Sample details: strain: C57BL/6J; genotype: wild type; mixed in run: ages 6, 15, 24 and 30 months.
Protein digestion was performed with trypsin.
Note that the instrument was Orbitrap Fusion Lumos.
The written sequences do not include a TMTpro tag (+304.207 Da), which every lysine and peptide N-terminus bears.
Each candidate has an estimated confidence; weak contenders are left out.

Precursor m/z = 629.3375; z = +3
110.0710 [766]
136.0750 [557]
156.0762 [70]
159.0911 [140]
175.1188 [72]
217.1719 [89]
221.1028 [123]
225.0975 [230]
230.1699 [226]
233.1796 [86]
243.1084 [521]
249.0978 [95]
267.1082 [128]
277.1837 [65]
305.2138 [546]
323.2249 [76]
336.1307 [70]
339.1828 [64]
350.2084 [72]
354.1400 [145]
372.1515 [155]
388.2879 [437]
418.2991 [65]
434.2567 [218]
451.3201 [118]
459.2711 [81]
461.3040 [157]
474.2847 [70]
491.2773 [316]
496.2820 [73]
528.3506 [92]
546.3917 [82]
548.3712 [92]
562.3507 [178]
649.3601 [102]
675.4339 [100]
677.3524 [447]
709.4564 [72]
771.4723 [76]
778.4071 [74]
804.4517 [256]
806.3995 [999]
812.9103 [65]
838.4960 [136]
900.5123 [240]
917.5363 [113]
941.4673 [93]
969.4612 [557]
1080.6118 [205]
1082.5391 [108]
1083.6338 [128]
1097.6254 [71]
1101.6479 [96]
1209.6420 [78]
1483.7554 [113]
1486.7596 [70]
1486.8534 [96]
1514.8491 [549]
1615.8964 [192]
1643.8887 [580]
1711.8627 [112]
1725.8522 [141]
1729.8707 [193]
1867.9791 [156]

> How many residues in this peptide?
The peptide is 10 residues long.

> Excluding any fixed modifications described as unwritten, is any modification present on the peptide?
No modifications to list.

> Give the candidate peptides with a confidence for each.
EGWEYLKEHS, probability 99%

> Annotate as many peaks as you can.
243.11 -> y2, 372.15 -> y3, 804.45 -> y4, 917.54 -> y5, 459.27 -> y5²⁺, 1209.64 -> y7, 434.26 -> b1, 491.28 -> b2, 677.35 -> b3, 806.40 -> b4, 969.46 -> b5, 1082.54 -> b6, 1514.85 -> b7, 1643.89 -> b8, 225.10 -> y2-H2O, 354.14 -> y3-H2O, 900.51 -> y5-NH3, 649.36 -> a3, 778.41 -> a4, 941.47 -> a5, 1486.85 -> a7, 1615.90 -> a8, 249.10 -> int EH-H2O, 267.11 -> int EH, 546.39 -> int LK, 562.35 -> int KE, 675.43 -> int LKE, 709.46 -> int YLK, 838.50 -> int EYLK, 110.07 -> H immonium, 136.08 -> Y immonium, 159.09 -> W immonium, 305.21 -> whole tag

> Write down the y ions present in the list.
y2, y3, y4, y5 and y7.

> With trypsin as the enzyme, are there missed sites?
No cut occurred after K7, so the count is 1.